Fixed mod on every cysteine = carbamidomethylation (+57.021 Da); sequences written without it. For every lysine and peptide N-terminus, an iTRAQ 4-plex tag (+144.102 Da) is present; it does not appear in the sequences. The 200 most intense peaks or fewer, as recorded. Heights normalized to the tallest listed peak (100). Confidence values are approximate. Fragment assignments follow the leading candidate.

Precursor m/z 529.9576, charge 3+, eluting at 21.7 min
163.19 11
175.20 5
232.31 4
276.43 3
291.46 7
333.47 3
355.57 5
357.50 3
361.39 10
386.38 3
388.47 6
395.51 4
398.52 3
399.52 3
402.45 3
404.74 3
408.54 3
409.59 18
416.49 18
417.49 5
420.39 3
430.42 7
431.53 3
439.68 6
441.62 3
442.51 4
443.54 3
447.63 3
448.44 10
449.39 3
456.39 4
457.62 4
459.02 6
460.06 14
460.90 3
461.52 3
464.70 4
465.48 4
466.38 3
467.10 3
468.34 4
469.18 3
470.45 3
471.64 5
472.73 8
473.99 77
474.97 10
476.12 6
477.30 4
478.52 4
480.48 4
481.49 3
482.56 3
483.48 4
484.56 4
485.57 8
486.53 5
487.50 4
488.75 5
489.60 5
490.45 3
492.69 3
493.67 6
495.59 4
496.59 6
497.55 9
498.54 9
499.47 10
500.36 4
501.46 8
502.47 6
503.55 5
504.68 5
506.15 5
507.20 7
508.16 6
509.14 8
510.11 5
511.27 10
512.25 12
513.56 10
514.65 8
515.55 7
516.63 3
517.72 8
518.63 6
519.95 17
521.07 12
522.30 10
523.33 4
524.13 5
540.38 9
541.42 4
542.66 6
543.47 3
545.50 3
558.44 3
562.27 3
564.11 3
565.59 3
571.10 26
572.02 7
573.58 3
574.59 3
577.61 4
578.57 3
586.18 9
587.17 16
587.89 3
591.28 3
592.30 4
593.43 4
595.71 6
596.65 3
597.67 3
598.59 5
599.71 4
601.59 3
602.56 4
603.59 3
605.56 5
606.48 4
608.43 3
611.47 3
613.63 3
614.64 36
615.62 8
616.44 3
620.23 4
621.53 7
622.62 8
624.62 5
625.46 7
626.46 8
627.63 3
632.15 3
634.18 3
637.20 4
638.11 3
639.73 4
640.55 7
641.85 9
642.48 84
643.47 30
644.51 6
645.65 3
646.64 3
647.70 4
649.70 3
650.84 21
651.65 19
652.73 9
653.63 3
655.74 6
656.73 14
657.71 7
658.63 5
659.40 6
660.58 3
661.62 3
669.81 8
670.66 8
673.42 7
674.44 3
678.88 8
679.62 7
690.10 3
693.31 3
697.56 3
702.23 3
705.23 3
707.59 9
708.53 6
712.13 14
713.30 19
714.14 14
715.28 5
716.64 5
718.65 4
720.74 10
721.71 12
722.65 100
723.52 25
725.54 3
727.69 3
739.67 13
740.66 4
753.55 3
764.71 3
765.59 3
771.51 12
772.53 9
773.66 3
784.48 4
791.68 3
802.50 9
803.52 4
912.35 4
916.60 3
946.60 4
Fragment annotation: y5 = 642.48 | b6^2 = 473.99 | y9^2 = 614.64 | y5 isotope = 643.47 | y8^2 = 571.10 | b9^2 = 650.84 | b5^2 = 409.59 | y3 = 416.49 | b8^2 = 587.17 | y6 = 771.51 | b3 = 448.44 | b7-H2O^2 or y7-H2O^2 = 513.56 | b2 = 361.39 | b10^2 = 707.59 | y10^2 = 678.88 | y3 isotope = 417.49 | b1 = 232.31 | b6 = 946.60 | b3 isotope = 449.39
Best candidate: SESPKEPEQLR
Assignment confidence: very strong, 99%
Modifications: only the fixed ones
Elemental formula: C62[13C]6H114N18[15N]2O23
Calculated monoisotopic mass: 1586.8508 Da
Precursor mass error: +0.1 ppm
Backbone bonds with an ion: 8 of 10
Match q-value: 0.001

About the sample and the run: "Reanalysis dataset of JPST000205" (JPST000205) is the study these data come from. The biological material was derived from Homo sapiens. Peptides were generated by digestion with trypsin. Acquisition was done on LTQ Orbitrap Velos. Expect fragment mass errors of up to 0.5 m/z.